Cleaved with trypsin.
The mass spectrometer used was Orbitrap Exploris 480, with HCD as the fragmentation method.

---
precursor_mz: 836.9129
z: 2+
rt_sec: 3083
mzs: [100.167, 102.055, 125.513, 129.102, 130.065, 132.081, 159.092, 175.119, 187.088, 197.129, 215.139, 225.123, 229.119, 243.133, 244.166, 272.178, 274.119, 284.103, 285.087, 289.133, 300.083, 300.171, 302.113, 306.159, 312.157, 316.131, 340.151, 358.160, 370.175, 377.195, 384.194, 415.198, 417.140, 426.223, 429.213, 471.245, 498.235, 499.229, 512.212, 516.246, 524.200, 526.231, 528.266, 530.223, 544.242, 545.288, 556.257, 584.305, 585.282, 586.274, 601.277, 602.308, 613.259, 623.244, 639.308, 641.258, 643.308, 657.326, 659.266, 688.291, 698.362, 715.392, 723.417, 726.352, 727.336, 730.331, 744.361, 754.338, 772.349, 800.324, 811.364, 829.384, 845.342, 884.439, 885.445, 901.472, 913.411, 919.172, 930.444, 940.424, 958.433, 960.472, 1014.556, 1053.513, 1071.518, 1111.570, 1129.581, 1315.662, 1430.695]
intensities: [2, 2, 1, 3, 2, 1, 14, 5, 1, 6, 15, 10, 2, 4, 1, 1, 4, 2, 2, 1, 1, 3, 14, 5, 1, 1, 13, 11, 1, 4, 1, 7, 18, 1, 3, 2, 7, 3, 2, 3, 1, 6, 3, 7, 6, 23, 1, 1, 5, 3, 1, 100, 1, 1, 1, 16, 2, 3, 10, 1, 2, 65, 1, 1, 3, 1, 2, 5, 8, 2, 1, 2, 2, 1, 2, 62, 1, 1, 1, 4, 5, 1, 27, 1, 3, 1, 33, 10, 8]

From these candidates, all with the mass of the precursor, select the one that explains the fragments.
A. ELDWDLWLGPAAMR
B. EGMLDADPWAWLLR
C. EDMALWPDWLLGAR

A: ELDWDLWLGPAAMR. How many b and y ions does each candidate match? 18 for A, 1 for B and 1 for C.

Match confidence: 0.99
Fragment annotation:
y1: 175.119
y2: 306.159
y3: 377.195
y5: 545.288
y6: 602.308
y7: 715.392
y8: 901.472
y9: 1014.556
y10: 1129.581
y11: 1315.662
y12: 1430.695
b2: 243.133
b3: 358.160
b4: 544.242
b5: 659.266
b6: 772.349
b7: 958.433
b8: 1071.518
y2-NH3: 289.133
y5-NH3: 528.266
y6-NH3: 585.282
y7-NH3: 698.362
y8-NH3: 884.439
y10-H2O: 1111.570
b2-H2O: 225.123
b3-H2O: 340.151
b4-H2O: 526.231
b5-H2O: 641.258
b6-H2O: 754.338
b7-H2O: 940.424
b8-H2O: 1053.513
a1: 102.055
a2: 215.139
a4: 516.246
a6: 744.361
internal-LD: 229.119
internal-LW-CO: 272.178
internal-DW-CO: 274.119
internal-LW: 300.171
internal-DW: 302.113
internal-LDW: 415.198
internal-DWD: 417.140
internal-LDWD: 530.223
internal-WDLW: 601.277
imm W: 159.092